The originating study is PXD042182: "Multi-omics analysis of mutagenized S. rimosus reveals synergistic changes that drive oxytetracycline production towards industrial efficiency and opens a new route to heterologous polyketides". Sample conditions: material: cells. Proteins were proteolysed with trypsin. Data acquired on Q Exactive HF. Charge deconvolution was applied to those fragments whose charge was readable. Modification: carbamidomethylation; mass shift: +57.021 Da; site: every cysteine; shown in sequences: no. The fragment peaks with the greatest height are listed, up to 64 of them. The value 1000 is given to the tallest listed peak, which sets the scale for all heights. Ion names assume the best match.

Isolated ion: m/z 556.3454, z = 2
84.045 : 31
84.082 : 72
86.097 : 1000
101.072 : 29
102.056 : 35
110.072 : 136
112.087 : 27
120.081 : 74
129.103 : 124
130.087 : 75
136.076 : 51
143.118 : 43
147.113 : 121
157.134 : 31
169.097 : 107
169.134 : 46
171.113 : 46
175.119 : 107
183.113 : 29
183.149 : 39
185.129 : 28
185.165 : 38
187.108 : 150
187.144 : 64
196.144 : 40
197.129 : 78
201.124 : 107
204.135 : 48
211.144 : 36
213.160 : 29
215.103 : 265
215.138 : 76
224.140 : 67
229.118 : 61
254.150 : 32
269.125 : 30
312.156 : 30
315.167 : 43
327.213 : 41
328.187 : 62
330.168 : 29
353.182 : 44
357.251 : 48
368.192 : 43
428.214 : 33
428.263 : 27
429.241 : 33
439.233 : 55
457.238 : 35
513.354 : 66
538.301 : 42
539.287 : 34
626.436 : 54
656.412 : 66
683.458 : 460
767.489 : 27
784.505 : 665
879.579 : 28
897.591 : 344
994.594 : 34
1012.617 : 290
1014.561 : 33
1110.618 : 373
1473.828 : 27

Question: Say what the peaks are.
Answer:
147.113: y1
357.251: y3
513.354: y4
626.436: y5
683.458: y6
784.505: y7
897.591: y8
1012.617: y9
215.103: b2
328.187: b3
129.103: y1-H2O
130.087: y1-NH3
879.579: y8-H2O
187.108: a2
143.118: internal-GI-CO
171.113: internal-GI
183.149: internal-PL-CO
187.144: internal-LT-CO
197.129: internal-LT-H2O
201.124: internal-DL-CO
211.144: internal-PL
215.138: internal-LT
229.118: internal-DL
312.156: internal-DLT-H2O
327.213: internal-GIR
330.168: internal-DLT
428.263: internal-TGIR
84.082: K-NH3 immonium
86.097: L/I immonium
112.087: R-NH3 immonium

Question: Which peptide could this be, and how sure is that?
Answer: VDLTGIRPLK
Chance of being right: 99%

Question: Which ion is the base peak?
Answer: It is L/I immonium at m/z 86.097: the immonium ion of leucine or isoleucine.

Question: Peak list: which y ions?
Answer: y1, y3, y4, y5, y6, y7, y8 and y9.

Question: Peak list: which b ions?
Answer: b2 and b3.